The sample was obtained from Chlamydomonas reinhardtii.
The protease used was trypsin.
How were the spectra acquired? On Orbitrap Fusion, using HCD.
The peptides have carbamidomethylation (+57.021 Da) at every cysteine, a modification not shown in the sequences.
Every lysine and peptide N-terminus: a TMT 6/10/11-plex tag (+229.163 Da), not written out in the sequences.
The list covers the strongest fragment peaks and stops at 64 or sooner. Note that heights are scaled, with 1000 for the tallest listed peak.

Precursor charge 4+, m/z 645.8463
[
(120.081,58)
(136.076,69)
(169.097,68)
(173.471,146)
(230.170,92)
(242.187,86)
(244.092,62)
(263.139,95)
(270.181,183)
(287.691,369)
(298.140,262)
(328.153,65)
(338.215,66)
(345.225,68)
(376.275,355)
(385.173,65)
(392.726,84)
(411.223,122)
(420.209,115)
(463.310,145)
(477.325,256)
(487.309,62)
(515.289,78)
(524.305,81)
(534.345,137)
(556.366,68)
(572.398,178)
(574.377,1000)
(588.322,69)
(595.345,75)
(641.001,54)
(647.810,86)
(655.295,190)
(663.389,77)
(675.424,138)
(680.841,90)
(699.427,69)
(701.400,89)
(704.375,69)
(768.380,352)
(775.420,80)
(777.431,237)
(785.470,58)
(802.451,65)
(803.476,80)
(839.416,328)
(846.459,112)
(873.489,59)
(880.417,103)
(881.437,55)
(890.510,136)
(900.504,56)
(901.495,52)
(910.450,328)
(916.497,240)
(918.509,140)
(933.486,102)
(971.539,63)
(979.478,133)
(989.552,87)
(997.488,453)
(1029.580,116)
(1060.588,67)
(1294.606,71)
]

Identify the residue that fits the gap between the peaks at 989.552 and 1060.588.
The gap equals 71.036 and corresponds to alanine (A), which has a residue mass of 71.037.

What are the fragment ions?
y1 at 376.28, y2 at 477.33, y3 at 574.38, y3(2+) at 287.69, y4 at 675.42, y4(2+) at 338.22, y6 at 803.48, y7 at 918.51, y8 at 989.55, y9 at 1060.59, b3 at 655.30, b4 at 768.38, b5 at 839.42, b6 at 910.45, b7 at 997.49, b10 at 1294.61, y3-H2O at 556.37, y6-H2O at 785.47, y7-H2O at 900.50, y8-H2O at 971.54, b5-CH4SO at 775.42, b6-CH4SO at 846.46, b7-CH4SO at 933.49, b7-H2O at 979.48, int. PA at 169.10, int. ADG at 244.09, int. PAE at 298.14, int. SPAE at 385.17, int. PAEI at 411.22, int. PAEIL at 524.31, int. PAEILA at 595.35, Y immonium at 136.08, cleaved tag at 230.17

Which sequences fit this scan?
M(ox)YDLAASPAEILAADGATPTK, near certain, 99%

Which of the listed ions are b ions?
b3, b4, b5, b6, b7 and b10.

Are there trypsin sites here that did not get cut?
Missed cleavages: none.